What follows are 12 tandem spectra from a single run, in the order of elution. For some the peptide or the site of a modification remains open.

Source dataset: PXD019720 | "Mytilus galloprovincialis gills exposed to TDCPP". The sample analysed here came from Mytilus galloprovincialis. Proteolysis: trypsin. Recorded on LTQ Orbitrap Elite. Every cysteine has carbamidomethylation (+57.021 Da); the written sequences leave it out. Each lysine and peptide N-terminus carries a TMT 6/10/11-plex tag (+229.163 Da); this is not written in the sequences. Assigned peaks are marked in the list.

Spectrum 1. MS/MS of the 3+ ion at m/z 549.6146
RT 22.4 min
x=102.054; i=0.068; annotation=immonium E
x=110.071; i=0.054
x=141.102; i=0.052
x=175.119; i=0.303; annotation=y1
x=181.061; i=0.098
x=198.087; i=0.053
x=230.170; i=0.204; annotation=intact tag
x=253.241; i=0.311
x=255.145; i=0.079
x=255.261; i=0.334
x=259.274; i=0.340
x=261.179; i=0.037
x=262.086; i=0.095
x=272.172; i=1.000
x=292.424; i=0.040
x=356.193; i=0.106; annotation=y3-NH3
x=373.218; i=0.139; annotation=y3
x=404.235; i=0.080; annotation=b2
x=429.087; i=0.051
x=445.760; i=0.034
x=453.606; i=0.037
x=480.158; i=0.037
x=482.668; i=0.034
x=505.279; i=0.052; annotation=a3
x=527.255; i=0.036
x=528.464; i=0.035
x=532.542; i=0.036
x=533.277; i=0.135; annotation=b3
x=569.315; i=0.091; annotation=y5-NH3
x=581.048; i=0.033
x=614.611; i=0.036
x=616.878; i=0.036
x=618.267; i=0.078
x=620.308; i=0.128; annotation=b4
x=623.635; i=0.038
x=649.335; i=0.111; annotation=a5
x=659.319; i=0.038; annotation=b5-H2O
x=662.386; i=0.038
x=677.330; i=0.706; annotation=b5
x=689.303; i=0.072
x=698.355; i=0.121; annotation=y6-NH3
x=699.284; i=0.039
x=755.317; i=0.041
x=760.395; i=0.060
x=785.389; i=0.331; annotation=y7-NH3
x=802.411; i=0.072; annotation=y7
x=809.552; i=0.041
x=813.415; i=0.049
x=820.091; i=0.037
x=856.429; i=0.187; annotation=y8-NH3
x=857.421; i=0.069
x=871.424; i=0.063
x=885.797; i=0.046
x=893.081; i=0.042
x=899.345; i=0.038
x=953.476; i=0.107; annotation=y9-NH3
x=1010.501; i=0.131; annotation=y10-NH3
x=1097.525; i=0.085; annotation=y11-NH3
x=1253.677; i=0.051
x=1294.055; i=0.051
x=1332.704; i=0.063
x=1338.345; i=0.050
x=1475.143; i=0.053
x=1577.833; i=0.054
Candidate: SSESGPASEGRPTR
Confidence: 98%
PTMs: only the fixed ones | Protein's organism: Mytilus galloprovincialis

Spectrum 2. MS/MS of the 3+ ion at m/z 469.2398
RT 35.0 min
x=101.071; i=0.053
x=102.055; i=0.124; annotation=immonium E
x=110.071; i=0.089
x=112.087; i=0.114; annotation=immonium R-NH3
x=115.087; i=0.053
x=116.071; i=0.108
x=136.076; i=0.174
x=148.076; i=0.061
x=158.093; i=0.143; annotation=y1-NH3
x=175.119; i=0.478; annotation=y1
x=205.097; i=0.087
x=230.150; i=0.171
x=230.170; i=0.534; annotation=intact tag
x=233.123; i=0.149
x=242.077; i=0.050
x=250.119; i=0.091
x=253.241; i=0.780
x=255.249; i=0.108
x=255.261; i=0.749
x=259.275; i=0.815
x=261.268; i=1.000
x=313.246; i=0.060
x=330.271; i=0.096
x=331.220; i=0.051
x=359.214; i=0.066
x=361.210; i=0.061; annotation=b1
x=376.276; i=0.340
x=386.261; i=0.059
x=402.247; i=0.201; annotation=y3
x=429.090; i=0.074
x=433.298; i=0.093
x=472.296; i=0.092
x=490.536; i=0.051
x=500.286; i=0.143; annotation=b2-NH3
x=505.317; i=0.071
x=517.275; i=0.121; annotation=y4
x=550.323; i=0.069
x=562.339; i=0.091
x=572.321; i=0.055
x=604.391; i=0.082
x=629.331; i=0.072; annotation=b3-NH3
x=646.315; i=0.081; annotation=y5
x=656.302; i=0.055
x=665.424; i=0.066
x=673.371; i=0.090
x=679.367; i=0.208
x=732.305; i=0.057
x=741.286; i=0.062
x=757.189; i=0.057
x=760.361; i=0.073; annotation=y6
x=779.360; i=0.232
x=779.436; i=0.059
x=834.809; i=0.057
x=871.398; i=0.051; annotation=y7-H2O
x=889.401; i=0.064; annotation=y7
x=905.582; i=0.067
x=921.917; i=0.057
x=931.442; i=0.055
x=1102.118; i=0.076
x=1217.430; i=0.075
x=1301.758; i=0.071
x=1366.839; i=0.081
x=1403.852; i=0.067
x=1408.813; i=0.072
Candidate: MRENEDNIR
Confidence: 99%
PTMs: only the fixed ones | Protein's organism: Mytilus galloprovincialis

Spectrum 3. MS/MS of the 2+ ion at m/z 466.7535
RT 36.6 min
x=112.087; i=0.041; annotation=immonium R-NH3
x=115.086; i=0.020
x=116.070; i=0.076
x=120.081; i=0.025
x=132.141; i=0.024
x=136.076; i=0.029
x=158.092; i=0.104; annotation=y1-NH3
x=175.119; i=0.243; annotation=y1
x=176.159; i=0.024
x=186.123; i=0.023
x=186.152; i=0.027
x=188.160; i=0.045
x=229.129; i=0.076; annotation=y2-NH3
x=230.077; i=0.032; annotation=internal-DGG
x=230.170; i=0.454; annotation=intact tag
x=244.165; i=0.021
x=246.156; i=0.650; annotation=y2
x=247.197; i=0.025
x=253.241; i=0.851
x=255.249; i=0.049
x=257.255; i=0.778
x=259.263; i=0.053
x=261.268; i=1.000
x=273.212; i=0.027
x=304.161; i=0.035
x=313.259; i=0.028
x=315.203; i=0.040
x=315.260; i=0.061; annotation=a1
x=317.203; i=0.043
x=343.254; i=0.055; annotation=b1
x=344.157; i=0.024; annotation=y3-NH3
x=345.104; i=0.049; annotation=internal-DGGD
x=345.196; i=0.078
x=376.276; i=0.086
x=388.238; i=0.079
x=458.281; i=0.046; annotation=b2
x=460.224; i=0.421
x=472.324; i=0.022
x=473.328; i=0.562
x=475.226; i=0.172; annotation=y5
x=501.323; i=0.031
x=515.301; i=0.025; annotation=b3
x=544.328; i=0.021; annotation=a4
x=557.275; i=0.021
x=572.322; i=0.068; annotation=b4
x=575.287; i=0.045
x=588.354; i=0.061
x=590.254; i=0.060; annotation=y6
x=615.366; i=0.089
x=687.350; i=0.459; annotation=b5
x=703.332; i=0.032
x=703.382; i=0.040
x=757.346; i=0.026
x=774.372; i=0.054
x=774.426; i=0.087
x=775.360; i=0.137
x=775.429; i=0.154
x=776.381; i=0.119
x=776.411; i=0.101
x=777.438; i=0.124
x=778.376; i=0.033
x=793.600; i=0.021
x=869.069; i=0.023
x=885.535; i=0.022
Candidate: IDGGDAR
Confidence: 85%
Other contenders: other (prob. 15%)
PTMs: only the fixed ones | Protein's organism: Mytilus galloprovincialis

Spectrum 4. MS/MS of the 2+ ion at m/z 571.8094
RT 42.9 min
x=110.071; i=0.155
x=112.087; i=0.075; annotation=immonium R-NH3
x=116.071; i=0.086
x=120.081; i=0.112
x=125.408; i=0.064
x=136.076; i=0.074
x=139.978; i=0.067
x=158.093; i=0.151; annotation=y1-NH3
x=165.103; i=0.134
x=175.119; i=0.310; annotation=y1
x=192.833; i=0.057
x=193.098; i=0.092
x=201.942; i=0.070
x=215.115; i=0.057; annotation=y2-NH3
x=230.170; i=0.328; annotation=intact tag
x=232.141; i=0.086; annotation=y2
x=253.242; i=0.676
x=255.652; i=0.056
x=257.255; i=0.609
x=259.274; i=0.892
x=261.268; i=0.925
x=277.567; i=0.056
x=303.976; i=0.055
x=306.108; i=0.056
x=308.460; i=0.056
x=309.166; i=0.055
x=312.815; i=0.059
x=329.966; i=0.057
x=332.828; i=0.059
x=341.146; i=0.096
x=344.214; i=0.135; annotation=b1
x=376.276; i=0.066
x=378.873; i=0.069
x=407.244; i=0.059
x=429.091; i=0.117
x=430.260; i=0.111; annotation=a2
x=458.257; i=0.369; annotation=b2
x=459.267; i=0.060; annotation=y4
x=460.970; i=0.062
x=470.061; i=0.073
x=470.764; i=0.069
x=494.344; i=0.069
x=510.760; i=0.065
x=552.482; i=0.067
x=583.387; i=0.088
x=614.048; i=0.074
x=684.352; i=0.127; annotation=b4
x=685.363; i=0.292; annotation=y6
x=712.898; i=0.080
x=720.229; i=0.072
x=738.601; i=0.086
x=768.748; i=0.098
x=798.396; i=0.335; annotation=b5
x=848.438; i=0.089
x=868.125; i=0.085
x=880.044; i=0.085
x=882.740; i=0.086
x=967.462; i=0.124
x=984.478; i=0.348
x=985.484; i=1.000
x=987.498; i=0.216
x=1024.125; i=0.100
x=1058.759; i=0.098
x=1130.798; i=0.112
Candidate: NNPENLGR
Confidence: 85%
Other contenders: other (prob. 15%)
PTMs: only the fixed ones | Protein's organism: Mytilus galloprovincialis

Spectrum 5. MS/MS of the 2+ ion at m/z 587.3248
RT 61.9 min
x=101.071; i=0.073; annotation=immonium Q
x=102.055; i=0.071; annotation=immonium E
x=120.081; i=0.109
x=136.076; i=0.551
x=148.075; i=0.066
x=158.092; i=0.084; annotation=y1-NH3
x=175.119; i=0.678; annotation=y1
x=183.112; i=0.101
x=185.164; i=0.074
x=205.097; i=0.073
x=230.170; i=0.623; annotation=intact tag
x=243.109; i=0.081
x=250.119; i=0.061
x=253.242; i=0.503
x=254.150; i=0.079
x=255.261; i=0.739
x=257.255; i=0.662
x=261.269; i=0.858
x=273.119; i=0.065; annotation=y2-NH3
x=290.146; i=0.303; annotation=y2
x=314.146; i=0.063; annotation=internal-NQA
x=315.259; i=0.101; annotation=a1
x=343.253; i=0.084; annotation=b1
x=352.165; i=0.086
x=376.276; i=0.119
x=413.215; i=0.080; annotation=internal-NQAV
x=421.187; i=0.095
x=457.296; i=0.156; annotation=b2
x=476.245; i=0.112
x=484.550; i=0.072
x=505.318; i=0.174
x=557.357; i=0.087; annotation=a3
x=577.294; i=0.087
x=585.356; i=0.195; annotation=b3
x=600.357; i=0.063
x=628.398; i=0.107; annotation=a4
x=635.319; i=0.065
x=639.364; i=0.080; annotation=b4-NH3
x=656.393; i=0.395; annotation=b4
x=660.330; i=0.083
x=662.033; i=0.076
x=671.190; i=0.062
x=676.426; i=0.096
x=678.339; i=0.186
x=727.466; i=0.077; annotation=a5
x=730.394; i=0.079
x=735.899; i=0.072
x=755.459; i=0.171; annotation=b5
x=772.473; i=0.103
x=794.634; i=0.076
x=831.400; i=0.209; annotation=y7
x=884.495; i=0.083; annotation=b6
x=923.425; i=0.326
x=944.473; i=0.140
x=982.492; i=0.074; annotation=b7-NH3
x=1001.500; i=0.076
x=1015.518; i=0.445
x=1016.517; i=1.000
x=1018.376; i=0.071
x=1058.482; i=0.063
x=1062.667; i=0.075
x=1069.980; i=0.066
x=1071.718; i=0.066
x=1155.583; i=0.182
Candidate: LNQAVEDR
Confidence: 95%
PTMs: only the fixed ones | Protein's organism: Mytilus galloprovincialis

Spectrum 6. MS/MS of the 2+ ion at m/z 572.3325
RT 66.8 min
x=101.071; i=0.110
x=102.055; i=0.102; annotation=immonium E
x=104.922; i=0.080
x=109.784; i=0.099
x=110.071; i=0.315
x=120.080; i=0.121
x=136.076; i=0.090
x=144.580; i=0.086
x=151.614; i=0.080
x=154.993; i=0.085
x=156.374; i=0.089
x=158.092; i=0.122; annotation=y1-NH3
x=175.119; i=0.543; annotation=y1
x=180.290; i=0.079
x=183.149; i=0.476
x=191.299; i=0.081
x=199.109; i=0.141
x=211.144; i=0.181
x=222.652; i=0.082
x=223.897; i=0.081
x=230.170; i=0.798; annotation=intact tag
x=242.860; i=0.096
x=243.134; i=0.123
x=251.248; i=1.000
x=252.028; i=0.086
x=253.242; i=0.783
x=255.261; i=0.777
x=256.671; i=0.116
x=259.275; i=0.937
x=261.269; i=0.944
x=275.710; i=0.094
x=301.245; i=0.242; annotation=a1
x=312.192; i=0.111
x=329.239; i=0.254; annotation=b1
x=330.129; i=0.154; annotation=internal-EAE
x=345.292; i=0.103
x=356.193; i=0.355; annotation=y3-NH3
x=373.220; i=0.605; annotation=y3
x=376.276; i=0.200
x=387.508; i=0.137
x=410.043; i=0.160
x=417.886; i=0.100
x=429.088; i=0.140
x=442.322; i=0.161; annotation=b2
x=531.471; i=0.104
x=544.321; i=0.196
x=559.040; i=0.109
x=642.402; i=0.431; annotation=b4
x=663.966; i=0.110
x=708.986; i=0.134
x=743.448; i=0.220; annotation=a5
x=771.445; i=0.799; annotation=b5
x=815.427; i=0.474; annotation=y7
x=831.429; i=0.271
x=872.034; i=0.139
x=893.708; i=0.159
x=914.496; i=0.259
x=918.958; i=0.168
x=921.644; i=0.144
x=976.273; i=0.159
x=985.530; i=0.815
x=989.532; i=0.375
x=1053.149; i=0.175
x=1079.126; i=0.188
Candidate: VIEAEPTR
Confidence: 45%
Other contenders: other (prob. 55%)

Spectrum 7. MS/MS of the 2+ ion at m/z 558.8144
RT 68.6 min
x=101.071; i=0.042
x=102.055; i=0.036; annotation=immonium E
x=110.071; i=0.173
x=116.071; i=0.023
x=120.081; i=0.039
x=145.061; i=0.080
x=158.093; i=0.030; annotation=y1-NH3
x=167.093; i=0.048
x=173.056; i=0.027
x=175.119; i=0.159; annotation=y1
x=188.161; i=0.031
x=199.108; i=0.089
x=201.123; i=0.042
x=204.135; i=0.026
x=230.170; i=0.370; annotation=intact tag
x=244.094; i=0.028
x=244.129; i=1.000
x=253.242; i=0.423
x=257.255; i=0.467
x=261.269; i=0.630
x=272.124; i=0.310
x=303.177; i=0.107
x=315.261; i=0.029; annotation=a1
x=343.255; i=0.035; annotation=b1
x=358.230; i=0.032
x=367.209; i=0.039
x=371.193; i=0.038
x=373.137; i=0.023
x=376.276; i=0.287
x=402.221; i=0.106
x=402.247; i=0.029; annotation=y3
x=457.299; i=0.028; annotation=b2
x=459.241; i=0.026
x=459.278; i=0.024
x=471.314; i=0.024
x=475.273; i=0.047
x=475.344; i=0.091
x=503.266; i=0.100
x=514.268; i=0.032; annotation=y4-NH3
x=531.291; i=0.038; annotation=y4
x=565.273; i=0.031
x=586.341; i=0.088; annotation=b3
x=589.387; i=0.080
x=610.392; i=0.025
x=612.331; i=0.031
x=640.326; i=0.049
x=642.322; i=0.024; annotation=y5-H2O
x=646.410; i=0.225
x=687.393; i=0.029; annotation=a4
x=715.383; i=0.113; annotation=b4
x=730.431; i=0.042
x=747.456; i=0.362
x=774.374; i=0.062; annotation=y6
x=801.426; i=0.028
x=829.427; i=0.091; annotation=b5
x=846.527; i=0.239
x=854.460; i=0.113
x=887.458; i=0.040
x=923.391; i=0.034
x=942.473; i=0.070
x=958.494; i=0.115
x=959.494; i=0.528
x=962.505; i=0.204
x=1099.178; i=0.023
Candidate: LNEENLR
Confidence: 75%
Other contenders: other (prob. 25%)

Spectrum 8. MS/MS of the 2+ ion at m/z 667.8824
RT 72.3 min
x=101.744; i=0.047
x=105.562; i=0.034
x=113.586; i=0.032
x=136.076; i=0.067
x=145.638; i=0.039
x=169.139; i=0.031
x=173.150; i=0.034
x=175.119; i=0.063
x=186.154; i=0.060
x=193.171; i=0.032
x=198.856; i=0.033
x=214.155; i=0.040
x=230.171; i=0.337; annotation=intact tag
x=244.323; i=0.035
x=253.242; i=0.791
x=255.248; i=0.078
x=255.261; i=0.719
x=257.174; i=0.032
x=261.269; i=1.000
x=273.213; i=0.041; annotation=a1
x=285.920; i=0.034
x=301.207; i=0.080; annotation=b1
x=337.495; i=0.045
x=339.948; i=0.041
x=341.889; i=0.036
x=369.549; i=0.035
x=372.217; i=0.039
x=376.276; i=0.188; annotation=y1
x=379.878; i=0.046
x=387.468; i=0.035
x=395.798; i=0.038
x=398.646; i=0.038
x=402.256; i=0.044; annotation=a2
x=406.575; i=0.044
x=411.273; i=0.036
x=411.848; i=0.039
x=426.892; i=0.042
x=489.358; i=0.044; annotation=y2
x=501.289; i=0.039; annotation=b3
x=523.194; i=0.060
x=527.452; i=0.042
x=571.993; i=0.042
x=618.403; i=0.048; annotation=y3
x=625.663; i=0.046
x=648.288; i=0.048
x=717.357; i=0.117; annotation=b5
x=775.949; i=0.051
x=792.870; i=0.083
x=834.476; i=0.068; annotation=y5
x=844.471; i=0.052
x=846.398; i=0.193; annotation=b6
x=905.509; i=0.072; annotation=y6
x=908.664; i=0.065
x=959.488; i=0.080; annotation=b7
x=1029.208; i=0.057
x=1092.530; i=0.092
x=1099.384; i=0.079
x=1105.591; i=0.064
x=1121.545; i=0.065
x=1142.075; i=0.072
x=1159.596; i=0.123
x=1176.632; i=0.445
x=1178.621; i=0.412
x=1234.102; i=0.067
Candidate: AEASEELK
Confidence: 80%
Other contenders: other (prob. 20%)

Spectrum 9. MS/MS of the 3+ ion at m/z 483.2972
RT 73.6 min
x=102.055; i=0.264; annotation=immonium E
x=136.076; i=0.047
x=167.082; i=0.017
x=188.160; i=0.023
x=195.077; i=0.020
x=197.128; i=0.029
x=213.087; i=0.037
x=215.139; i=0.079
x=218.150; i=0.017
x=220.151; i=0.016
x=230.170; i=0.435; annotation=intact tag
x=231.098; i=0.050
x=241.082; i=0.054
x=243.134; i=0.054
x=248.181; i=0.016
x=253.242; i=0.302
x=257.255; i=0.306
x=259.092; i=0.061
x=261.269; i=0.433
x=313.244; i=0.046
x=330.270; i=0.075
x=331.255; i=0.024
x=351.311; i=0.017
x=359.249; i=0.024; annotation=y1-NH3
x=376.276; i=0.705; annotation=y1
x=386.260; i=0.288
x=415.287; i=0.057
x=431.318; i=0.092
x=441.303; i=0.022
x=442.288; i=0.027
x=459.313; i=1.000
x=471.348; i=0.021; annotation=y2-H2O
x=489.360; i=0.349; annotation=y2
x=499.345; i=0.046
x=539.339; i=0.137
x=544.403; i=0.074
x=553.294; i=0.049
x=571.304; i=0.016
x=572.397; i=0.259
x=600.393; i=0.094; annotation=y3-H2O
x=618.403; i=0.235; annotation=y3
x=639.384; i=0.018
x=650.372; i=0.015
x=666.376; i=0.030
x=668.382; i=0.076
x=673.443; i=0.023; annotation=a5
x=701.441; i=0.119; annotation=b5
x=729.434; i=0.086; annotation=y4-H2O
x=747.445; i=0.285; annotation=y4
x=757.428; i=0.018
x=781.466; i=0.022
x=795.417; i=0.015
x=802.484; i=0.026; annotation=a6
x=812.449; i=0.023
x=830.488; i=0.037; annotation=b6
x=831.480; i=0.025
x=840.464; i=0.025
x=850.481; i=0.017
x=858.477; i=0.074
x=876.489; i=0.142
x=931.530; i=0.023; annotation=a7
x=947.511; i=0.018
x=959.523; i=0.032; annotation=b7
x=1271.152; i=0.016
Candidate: SSALLEELK
Confidence: 75%
Other contenders: other (prob. 25%)

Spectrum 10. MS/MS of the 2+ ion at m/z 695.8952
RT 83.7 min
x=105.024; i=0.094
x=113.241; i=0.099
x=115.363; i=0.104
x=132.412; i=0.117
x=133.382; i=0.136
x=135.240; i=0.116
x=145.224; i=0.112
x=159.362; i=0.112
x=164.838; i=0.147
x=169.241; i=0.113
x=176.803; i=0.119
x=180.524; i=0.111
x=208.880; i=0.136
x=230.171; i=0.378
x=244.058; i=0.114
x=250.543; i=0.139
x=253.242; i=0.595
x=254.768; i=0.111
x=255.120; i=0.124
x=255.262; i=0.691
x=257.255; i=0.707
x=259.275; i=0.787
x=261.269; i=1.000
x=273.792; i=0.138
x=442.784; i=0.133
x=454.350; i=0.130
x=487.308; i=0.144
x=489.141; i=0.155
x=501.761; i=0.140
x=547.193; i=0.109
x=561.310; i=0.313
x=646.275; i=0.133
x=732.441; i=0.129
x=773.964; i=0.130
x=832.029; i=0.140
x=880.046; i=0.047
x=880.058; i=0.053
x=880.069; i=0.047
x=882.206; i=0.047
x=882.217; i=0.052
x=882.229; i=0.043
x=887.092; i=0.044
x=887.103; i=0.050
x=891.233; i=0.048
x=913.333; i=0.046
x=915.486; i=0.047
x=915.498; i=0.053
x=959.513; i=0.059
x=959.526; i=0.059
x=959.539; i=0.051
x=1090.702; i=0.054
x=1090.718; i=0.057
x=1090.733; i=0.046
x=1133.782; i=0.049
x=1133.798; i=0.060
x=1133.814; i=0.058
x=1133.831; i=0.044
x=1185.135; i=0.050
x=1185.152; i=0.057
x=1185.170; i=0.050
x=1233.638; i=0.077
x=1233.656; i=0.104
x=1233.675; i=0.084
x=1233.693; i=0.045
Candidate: no reliable match

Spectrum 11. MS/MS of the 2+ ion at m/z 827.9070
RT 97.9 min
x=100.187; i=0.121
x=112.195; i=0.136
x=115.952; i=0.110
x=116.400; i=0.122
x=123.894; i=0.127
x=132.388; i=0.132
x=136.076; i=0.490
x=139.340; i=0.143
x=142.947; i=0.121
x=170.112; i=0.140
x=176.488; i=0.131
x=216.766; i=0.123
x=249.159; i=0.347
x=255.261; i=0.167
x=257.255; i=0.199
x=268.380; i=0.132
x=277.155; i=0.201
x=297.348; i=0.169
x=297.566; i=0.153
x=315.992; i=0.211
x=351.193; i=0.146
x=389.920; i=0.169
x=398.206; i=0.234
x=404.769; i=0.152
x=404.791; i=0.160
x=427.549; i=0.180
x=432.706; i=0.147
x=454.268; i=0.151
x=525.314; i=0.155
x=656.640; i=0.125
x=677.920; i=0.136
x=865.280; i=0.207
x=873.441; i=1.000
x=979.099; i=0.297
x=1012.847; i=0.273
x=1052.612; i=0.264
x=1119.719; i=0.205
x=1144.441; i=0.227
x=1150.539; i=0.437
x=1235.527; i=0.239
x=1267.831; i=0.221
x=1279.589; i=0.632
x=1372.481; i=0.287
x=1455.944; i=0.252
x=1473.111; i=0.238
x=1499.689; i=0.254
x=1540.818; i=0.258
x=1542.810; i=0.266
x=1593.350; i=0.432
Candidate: unknown

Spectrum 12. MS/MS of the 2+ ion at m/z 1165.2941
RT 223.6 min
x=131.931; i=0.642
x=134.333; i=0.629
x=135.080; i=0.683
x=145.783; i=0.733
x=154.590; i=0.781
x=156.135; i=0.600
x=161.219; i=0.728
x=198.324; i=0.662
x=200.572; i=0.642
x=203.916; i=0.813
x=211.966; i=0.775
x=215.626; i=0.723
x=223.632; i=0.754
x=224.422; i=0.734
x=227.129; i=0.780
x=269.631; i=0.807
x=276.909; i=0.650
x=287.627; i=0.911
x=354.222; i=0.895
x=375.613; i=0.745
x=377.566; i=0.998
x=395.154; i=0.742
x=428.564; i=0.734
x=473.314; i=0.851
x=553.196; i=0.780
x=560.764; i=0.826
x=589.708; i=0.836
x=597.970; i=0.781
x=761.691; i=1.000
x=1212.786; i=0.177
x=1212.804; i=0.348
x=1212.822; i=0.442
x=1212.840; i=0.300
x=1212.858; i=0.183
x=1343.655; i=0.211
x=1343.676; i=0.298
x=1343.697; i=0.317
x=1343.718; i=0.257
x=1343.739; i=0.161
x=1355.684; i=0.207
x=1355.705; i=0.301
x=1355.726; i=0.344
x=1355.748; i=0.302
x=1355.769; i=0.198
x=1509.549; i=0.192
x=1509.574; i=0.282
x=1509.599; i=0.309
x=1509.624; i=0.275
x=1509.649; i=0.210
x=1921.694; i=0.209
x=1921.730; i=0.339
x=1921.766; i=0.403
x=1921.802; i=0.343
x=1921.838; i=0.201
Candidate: none found